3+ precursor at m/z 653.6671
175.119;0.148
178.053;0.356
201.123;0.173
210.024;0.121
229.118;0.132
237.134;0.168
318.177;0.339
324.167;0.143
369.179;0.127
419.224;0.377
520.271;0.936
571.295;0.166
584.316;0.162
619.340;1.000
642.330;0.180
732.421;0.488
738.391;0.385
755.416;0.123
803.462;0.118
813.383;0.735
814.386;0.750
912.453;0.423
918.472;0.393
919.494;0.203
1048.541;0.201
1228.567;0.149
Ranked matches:
  VHSFLDNVEDALVTTGGGK (confidence 0.99)
Modified residues: none; Molecular formula: C85H135N23O30; Monoisotopic mass: 1957.9745 Da; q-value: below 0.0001; Protein: Enoyl-CoA hydratase (RAM_10250, A0A9R0NTY9); Precursor neutral mass: 1957.979 Da
Ion assignments: 619.340 [y7], 520.271 [y6], 814.386 [b7 13C], 813.383 [b7], 732.421 [y8], 912.453 [b8], 419.224 [y5], 318.177 [y4], 201.123 [internal-VT], 237.134 [b2], 584.316 [b5], 324.167 [b3], 229.118 [internal-LD], 803.462 [y9]

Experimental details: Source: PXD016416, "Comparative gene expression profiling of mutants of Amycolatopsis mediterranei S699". The sample originates from Amycolatopsis mediterranei S699. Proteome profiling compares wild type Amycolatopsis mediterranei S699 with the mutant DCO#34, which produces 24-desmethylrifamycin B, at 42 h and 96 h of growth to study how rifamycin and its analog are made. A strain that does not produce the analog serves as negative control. enzyme=trypsin. Measurements were performed with Q Exactive as the instrument.